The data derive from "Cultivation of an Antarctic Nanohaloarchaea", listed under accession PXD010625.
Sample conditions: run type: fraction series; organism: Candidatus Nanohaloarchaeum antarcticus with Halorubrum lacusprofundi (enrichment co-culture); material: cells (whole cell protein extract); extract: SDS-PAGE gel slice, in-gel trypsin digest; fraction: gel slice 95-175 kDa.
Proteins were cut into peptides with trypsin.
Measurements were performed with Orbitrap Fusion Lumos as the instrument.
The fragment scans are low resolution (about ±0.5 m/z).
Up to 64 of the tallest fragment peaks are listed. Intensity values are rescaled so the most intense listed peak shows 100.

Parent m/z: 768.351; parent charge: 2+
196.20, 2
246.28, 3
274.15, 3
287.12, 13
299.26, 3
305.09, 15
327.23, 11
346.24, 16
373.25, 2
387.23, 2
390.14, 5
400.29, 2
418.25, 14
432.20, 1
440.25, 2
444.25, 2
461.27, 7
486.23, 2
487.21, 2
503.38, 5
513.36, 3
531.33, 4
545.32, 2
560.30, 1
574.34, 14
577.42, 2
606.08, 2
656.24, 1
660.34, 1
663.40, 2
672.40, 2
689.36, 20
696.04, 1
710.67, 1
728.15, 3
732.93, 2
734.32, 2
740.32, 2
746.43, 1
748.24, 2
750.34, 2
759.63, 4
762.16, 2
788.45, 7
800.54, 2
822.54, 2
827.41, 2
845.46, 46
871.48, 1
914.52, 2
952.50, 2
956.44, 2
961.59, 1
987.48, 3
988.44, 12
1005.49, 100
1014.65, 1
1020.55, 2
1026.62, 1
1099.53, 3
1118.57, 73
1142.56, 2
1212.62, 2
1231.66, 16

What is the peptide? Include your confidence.
GSC(cam)IIC(cam)GVDIDGGGR - firm

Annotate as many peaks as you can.
287.12 [b3-H2O]; 305.09 [b3]; 346.24 [y4]; 390.14 [a4]; 400.29 [b4-H2O]; 418.25 [b4]; 461.27 [y5]; 513.36 [b5-H2O]; 531.33 [b5]; 574.34 [y6]; 663.40 [a6]; 689.36 [y7]; 748.24 [b7]; 759.63 [precursor-H2O^2]; 788.45 [y8]; 845.46 [y9]; 987.48 [y10-H2O]; 988.44 [y10-NH3]; 1005.49 [y10]; 1118.57 [y11]; 1231.66 [y12]

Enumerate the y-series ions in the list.
y4, y5, y6, y7, y8, y9, y10, y11 and y12.

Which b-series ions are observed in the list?
b3, b4, b5 and b7.

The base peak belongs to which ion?
The peak at m/z 1005.49 belongs to y10, i.e. the last 10 residues (CGVDIDGGGR), charge 1+.